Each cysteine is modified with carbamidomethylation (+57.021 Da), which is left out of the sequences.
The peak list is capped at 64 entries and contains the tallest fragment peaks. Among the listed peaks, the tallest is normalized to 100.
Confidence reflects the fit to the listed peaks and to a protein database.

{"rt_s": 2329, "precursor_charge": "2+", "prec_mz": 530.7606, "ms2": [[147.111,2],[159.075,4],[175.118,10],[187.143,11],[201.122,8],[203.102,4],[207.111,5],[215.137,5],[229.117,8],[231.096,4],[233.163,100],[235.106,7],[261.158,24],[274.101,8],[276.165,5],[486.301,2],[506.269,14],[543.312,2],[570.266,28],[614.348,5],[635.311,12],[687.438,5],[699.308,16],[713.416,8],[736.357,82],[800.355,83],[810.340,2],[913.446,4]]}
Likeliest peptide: FLTEFM[Oxidation]TR
Confidence: 0.99
Mods: oxidation on M6
Formula: C48H73N11O14S
Calculated mass: 1059.5059 Da
Precursor error: +0.7 ppm
Share of listed intensity explained: 86%
Backbone bonds with an ion: 6 of 7
Precursor neutral mass: 1059.507 Da
Ions assigned: 175.118 -> y1 | 276.165 -> y2 | 570.266 -> y4 | 699.308 -> y5 | 800.355 -> y6 | 913.446 -> y7 | 261.158 -> b2 | 506.269 -> y4-CH4SO | 635.311 -> y5-CH4SO | 736.357 -> y6-CH4SO | 233.163 -> a2 | 187.143 -> internal-LT-CO | 203.102 -> internal-TE-CO | 215.137 -> internal-LT | 231.096 -> internal-TE

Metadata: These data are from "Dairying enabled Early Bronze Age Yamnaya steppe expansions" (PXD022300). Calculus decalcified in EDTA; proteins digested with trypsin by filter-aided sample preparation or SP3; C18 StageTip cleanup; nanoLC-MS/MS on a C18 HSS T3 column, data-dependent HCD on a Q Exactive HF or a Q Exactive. Recorded for this sample: organism: Homo sapiens; material: dental calculus (ancient). The proteins underwent trypsin digestion. The instrument in this experiment was Q Exactive HF.